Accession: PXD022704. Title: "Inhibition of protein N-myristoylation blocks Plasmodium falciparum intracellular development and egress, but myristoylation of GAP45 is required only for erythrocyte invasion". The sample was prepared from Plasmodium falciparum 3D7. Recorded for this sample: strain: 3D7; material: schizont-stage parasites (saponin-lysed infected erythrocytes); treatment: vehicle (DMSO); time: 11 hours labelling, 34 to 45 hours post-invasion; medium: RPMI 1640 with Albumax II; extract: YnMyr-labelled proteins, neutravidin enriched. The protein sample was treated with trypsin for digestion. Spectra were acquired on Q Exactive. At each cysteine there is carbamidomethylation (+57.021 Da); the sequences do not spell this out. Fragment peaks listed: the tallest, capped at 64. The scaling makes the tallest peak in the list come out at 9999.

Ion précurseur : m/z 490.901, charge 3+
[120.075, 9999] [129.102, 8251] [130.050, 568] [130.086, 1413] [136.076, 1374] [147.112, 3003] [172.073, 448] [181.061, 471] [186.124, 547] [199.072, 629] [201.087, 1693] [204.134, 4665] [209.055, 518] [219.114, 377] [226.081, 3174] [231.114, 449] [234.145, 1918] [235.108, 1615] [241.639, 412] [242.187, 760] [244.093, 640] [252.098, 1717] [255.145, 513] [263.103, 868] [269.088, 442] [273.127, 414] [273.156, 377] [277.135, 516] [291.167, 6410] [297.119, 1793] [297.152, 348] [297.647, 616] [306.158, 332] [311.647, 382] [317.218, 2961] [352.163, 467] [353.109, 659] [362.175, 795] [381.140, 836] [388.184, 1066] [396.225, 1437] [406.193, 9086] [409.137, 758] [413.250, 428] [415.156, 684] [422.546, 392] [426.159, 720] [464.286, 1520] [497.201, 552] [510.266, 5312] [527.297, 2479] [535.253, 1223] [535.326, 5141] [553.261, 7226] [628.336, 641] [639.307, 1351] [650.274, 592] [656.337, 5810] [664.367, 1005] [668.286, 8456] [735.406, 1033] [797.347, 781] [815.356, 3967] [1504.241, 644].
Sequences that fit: {"KIGNNEFDFN(+0.98)GSK": "99%"}
Formula: C64H95N17O23
Monoisotopic mass: 1469.6787 Da
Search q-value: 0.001
Protein match: ATP synthase subunit beta (PF3D7_1235700, Q8I0V2)
Protein positions: 259-271
Measured neutral mass: 1469.681 Da
Residues whose order the peaks leave open: K1-I2, G3-N4
Ions assigned:
* 406.193 = y4+
* 668.286 = y6+
* 129.102 = y1-H2O+
* 553.261 = y5+
* 291.167 = y3+
* 656.337 = b6+
* 510.266 = b5-NH3+
* 815.356 = y7+
* 226.081 = NE-H2O internal
* 147.112 = y1+
* 527.297 = b5+
* 234.145 = y2+
* 235.108 = FD-CO internal
* 396.225 = b4-NH3+
* 130.086 = y1-NH3+
* 639.307 = b6-NH3+
* 535.253 = y5-H2O+
* 388.184 = y4-H2O+
* 263.103 = FD internal
* 797.347 = y7-H2O+
* 242.187 = b2+
* 415.156 = GNNE internal
* 244.093 = NE internal
* 650.274 = y6-H2O+
* 277.135 = y5++
* 255.145 = b5-H2O++
* 172.073 = GN internal
* 413.250 = b4+
* 273.156 = y3-H2O+